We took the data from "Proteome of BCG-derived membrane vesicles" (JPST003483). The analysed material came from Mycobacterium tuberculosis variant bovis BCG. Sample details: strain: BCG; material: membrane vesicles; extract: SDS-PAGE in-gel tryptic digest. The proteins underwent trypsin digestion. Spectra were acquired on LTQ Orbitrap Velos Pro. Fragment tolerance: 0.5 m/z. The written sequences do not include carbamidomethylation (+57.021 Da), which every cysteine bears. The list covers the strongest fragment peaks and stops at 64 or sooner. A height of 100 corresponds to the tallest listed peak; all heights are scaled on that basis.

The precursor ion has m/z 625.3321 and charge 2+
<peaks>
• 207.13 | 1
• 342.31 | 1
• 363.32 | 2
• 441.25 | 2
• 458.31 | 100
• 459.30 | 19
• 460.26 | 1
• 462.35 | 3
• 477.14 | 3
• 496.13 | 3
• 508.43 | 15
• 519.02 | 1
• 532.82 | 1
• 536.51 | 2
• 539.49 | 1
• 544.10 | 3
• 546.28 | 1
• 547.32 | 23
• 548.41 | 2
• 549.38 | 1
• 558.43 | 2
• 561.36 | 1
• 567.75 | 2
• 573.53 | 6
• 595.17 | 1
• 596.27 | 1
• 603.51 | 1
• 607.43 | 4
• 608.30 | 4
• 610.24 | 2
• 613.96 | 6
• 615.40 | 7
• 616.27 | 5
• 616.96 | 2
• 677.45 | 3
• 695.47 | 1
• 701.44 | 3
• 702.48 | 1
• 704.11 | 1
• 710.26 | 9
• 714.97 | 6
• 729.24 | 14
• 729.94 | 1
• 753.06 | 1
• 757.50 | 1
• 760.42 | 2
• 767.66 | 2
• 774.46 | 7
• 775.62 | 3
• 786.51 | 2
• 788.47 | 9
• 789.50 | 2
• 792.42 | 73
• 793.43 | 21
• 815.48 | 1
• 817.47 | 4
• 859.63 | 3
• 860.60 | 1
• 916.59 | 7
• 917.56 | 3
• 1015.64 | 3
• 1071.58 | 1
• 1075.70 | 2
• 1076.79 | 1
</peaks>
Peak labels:
458.31	y4
573.53	y5
701.44	y6
788.47	y7
859.63	y8
916.59	y9
1015.64	y10
508.43	y10^2
544.10	y11^2
462.35	b5
677.45	b7
792.42	b8
774.46	b8-18
363.32	a4
459.30	y4 M+1
702.48	y6 M+1
775.62	b8-18 M+1
789.50	y7 M+1
793.43	b8 M+1
860.60	y8 M+1
917.56	y9 M+1
Proposed peptide: YAVGASKDPSVR 0.99
Modifications: none | Mass error: +2.7 ppm | Share of listed intensity explained: 68% | Backbone bonds with an ion: 8 of 11 | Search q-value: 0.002 | Specificity: one end was not made by the enzyme | Order not shown by the fragments: P9-R12